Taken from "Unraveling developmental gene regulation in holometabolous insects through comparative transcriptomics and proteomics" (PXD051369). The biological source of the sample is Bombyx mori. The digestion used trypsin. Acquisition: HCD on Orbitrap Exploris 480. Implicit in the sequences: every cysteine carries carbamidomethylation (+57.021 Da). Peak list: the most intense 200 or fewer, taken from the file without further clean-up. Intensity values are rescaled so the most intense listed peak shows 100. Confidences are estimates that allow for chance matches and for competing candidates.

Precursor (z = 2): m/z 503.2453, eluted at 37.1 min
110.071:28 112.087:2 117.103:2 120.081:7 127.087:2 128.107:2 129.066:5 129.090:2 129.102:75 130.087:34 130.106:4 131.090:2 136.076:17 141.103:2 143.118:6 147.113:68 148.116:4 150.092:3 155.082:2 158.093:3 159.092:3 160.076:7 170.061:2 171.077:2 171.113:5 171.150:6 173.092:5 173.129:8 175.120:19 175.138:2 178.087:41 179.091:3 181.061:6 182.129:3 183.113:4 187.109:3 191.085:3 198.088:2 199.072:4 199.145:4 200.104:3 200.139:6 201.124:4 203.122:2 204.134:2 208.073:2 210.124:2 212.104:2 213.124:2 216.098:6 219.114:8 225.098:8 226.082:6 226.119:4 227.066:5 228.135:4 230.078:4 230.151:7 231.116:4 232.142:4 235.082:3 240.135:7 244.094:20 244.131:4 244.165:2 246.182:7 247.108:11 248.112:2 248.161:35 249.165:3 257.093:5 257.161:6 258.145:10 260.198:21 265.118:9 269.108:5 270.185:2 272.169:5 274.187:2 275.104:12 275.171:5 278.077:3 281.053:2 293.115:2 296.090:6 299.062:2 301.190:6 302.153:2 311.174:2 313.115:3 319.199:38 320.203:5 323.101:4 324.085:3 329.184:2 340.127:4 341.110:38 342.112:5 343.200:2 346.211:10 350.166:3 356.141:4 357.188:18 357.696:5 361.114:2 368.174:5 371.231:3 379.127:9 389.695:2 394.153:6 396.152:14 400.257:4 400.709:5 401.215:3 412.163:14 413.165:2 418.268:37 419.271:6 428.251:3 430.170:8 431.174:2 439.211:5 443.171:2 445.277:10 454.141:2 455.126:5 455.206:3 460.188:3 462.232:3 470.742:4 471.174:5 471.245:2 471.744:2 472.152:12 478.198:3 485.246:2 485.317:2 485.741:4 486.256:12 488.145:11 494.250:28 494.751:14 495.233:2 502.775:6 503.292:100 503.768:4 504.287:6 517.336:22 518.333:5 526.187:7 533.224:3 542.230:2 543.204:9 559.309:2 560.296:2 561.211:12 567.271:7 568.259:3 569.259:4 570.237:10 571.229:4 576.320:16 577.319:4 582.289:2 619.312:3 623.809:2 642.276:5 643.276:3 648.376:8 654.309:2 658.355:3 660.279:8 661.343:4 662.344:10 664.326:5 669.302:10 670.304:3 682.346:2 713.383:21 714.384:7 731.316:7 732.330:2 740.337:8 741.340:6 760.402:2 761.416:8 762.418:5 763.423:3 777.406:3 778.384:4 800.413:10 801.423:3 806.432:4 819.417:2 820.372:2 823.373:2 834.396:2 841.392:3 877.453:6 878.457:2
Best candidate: (+42.01)-YSHMVAQK
Probability: 85%
Error: +1.1 ppm; Intensity explained: 35%; Precursor neutral mass: 1004.476 Da; Order not fixed by the main ion series: none
Annotated peaks:
110.07	Imm-H
129.10	y1-H2O
130.09	y1-NH3
130.11	y1-H2O M+1
131.09	y1-NH3 M+1
136.08	Imm-Y
147.11	y1
148.12	y1 M+1
178.09	a1
179.09	a1 M+1
257.16	y2-H2O
258.15	y2-NH3
265.12	a2
275.10	b2-H2O
275.17	y2
293.12	b2
302.15	internal MVA
329.18	y3-NH3
346.21	y3
356.14	internal SHM
357.19	y6(2+)
368.17	internal HMV
400.71	y7(2+)
401.22	y7(2+) M+1
412.16	b3-H2O
413.17	b3-H2O M+1
428.25	y4-NH3
430.17	b3
431.17	b3 M+1
439.21	internal HMVA
445.28	y4
455.21	internal SHMV
543.20	b4-H2O
561.21	b4
576.32	y5
577.32	y5 M+1
642.28	b5-H2O
643.28	b5-H2O M+1
660.28	b5
713.38	y6
714.38	y6 M+1
731.32	b6
800.41	y7
801.42	y7 M+1